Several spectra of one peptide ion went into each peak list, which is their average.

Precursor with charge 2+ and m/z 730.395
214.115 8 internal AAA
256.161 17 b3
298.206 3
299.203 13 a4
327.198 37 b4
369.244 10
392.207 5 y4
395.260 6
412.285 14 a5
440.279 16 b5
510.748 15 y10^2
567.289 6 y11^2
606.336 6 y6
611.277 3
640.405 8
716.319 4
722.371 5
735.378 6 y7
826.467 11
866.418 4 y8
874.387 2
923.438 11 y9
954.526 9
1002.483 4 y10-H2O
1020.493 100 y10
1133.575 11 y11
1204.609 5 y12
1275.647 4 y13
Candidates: {"IAAALPGMETLSSAK": "99%"}
Mods: none | Molecular formula: C63H110N16O21S | Calculated monoisotopic mass: 1458.7752 Da | Matched intensity: 82% | Order not fixed by the main ion series: I1-A2, T10-L11, S12-K15

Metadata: The sample was prepared from Zea mays. Precursor fragmentation: CID.